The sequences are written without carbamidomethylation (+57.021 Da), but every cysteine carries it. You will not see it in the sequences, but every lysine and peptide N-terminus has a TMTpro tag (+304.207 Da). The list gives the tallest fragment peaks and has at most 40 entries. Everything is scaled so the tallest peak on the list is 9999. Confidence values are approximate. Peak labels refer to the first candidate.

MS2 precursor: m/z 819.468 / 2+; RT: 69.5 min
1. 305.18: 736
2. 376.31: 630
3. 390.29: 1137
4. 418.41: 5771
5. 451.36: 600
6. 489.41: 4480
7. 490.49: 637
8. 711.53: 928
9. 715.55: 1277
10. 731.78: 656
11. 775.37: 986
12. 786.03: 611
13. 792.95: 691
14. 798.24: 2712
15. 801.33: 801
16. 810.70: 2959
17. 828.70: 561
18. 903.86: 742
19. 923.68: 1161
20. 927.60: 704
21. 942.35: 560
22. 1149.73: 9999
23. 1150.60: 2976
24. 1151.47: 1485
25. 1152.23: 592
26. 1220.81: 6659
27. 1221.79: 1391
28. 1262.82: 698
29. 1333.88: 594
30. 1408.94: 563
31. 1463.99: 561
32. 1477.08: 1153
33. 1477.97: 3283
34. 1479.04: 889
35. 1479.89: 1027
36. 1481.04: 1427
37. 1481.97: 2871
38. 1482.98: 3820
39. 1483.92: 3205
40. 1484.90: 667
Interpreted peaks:
711.53 y6
923.68 y8 +IV
1149.73 y10 +PE
1220.81 y11 +A
418.41 b1 +L
489.41 b2 +A
715.55 b4 +PE
828.70 b5 +I
927.60 b6 +V
1463.99 b11
490.49 b2 iso1
1150.60 y10 iso1
1221.79 y11 iso1
Sequence: LAPEIVSASQYR
Confidence in the match: secure, 99%
Modifications: only the fixed ones | Formula: C67[13C]7H121N17[15N]2O22 | Calculated mass: 1636.9109 Da | Matched intensity: 51% | Cleavages seen: 6 of 11 | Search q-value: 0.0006 | Measured neutral mass: 1636.921 Da | Stretches of unproven order: P3-E4, S7-Y11

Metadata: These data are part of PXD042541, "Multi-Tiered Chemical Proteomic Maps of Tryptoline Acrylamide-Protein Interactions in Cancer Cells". Organism: Homo sapiens. The sample: strain: Ramos; material: cells. For digestion, trypsin was used. Fragmentation technique: CID. Fragment tolerance: 0.5 m/z.